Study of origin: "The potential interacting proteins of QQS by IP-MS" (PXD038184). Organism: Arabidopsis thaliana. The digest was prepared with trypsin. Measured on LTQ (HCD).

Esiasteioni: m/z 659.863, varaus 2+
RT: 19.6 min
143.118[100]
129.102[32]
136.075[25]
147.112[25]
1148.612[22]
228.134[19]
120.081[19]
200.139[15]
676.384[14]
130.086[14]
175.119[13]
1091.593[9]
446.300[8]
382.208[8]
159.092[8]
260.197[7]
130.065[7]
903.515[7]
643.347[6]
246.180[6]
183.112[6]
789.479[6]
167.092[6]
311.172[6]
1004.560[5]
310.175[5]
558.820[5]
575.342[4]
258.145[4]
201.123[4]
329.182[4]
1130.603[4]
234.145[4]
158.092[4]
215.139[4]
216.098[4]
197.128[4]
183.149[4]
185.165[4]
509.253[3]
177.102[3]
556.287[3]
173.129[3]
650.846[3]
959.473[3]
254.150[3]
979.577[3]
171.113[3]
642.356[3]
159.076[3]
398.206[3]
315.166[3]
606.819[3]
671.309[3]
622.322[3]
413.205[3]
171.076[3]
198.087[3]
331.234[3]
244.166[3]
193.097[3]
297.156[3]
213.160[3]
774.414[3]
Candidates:
1) [Carbamidomethyl]-IGSTNITESIVK	0.85
2) other	0.15
Modifications: carbamidomethylation on the N-terminus; Chemical formula: C56H99N15O21; Backbone bonds with an ion: 10 of 11; Protein match: Small ribosomal subunit protein uS8c (rps8, P56801); Protein positions: 26-37; Species: Arabidopsis thaliana; Neutral mass: 1317.711 Da
Identified fragments: 129.102: y1-H2O | 130.086: y1-NH3 | 143.118: a1 | 147.112: y1 | 171.113: b1 | 173.129: internal SI-CO | 183.112: internal SI-H2O | 185.165: internal IV-CO | 197.128: internal IT-H2O | 198.087: internal TN-H2O | 200.139: a2 | 201.123: internal SI | 213.160: internal IV | 215.139: internal IT | 216.098: internal TN | 228.134: b2 | 246.180: y2 | 297.156: b3-H2O | 311.172: internal TNI-H2O | 315.166: b3 | 329.182: internal TNI | 398.206: b4-H2O | 446.300: y4 | 575.342: y5 | 643.347: b6 | 676.384: y6 | 789.479: y7 | 903.515: y8 | 1004.560: y9 | 1091.593: y10 | 1130.603: y11-H2O | 1148.612: y11